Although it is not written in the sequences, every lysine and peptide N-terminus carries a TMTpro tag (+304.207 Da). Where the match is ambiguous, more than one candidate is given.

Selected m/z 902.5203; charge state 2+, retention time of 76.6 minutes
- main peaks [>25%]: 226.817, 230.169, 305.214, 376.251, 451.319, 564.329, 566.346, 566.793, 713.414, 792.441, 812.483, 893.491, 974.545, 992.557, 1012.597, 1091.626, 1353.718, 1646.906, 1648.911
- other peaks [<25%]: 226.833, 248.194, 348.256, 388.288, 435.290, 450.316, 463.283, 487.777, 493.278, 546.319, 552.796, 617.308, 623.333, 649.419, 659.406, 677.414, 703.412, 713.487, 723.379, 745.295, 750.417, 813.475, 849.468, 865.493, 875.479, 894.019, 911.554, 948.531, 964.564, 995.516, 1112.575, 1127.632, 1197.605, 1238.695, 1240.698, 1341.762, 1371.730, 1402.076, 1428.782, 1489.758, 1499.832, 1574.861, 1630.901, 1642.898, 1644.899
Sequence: ASTLDTVVFDK (0.99)
PTMs: only the fixed ones
Theoretical neutral mass: 1803.0275 Da
Precursor mass error: -0.8 ppm
Order not fixed by the main ion series: none
Interpreted peaks:
mz,ion
451.319,y1+
566.346,y2+
713.414,y3+
812.483,y4+
911.554,y5+
1012.597,y6+
1127.632,y7+
1240.698,y8+
1341.762,y9+
1428.782,y10+
376.251,b1+
463.283,b2+
564.329,b3+
677.414,b4+
792.441,b5+
893.491,b6+
992.557,b7+
1091.626,b8+
1238.695,b9+
1353.718,b10+
546.319,b3-H2O+
659.406,b4-H2O+
875.479,b6-H2O+
974.545,b7-H2O+
348.256,a1+
435.290,a2+
649.419,a4+
865.493,a6+
964.564,a7+
305.214,intact tag

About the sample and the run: The peptides come from proteins digested with trypsin. Run on Orbitrap Fusion Lumos.